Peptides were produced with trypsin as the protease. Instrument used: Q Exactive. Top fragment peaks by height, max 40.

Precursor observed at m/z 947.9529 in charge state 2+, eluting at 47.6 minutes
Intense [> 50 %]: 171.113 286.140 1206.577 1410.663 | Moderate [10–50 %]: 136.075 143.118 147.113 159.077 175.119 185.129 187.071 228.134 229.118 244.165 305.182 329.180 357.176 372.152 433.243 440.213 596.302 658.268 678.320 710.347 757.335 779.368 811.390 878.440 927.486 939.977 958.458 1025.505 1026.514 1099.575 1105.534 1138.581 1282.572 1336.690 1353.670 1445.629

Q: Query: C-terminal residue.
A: Residue: lysine (K).

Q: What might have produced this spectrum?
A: GLDAQGFTFFTNYQSAK
Estimated confidence: near certain

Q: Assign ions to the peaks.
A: immonium Y (136.075), a_2 (143.118), y_1 (147.113), internal SA (159.077), b_2 (171.113), internal DA (187.071), internal LD (229.118), b_3 (286.140), y_3 (305.182), a_4 (329.180), b_4 (357.176), internal DAQG (372.152), y_4 (433.243), y_5 (596.302), y_6 (710.347), y_7 (811.390), y_8 (958.458), y_9 (1105.534), y_10 (1206.577), b_12-17 (1282.572), y_12 (1410.663), b_13-17 (1445.629)

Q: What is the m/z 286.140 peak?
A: The m/z 286.140 peak is b_3, meaning the first 3 residues (GLD), charge 1+.

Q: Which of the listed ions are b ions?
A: b2, b3 and b4.

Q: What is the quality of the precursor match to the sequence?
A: Theory gives m/z 947.9521; the error is then +0.8 ppm.